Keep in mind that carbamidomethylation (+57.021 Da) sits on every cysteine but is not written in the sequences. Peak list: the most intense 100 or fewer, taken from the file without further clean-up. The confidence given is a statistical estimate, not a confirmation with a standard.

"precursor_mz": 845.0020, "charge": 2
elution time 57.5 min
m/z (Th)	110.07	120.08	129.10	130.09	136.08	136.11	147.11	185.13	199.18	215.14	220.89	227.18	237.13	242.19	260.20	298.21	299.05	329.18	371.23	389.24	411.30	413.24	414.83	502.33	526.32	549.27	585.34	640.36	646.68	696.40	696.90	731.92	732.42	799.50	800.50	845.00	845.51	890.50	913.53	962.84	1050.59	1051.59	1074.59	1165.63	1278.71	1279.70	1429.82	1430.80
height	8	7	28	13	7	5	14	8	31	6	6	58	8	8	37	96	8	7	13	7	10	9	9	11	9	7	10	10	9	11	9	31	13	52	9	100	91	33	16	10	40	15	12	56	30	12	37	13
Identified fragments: 147.11 = y1+ | 260.20 = y2+ | 389.24 = y3+ | 502.33 = y4+ | 799.50 = y7+ | 913.53 = y8+ | 1050.59 = y9+ | 1165.63 = y10+ | 1278.71 = y11+ | 696.40 = y12++ | 731.92 = y13++ | 227.18 = b2+ | 298.21 = b3+ | 411.30 = b4+ | 890.50 = b8+ | 1074.59 = b10+ | 1429.82 = b13+ | 129.10 = y1-H2O+ | 130.09 = y1-NH3+ | 242.19 = y2-H2O+ | 371.23 = y3-H2O+ | 585.34 = b11-H2O++ | 199.18 = a2+ | 845.00 = precursor++ | 185.13 = internal LA | 110.07 = H immonium | 696.90 = y12++ M+1 | 732.42 = y13++ M+1 | 800.50 = y7+ M+1 | 845.51 = precursor++ M+1 | 1279.70 = y11+ M+1
Proposed sequence: ILAILDHNPSILEIK (high)
Mods: none
Elemental formula: C78H133N19O22
Calculated mass: 1687.9873 Da
Share of listed intensity explained: 86%
Backbone bonds with an ion: 12 of 14
Protein: Rab11 family-interacting protein 4 (RAB11FIP4, Q86YS3)
Residues: 622-636
Protein's organism: Homo sapiens
Order not fixed by the main ion series: P9-S10

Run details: Species: Homo sapiens. Fragmentation mode: HCD.